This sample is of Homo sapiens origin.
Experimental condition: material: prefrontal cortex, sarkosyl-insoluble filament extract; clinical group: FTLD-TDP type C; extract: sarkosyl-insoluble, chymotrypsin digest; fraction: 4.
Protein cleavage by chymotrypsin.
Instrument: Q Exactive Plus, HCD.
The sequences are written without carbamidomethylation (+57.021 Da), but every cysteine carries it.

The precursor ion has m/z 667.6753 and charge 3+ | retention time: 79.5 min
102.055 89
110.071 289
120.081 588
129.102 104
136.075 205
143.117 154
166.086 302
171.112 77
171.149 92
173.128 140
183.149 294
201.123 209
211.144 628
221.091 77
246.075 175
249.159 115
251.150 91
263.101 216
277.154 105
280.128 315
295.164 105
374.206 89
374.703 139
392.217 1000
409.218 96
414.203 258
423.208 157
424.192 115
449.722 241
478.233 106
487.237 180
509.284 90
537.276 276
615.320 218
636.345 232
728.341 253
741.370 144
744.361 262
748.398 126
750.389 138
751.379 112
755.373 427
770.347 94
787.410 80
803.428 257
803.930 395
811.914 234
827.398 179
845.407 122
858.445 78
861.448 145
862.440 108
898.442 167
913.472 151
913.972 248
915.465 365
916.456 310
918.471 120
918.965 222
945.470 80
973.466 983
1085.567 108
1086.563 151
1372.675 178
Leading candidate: RGVSSQETAGIGASAHLVNF
ID confidence: 0.99
Calculated mass: 2000.0076 Da | Explained intensity: 52% | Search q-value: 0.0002 | Protein: Nicotinamide phosphoribosyltransferase (NAMPT, P43490) | Protein positions: 196-215
Peak assignments: 102.06 -> immonium E; 110.07 -> immonium H; 120.08 -> immonium F; 143.12 -> internal GI-CO; 166.09 -> y1; 171.11 -> internal GI; 251.15 -> internal HL; 263.10 -> y2-NH3; 280.13 -> y2; 409.22 -> internal SAHL; 414.20 -> b8-H2O^2; 423.21 -> b8^2; 449.72 -> b9-H2O^2; 478.23 -> b10-H2O^2; 487.24 -> b10^2; 615.32 -> b6; 744.36 -> b7; 755.37 -> b16^2; 787.41 -> y7; 811.91 -> b17^2; 827.40 -> b8-H2O; 845.41 -> b8; 858.45 -> y8; 861.45 -> b18^2; 898.44 -> b9-H2O; 915.47 -> y9; 918.47 -> b19^2; 918.97 -> b19^2+i; 945.47 -> a10; 973.47 -> b10; 1085.57 -> y11; 1372.68 -> b15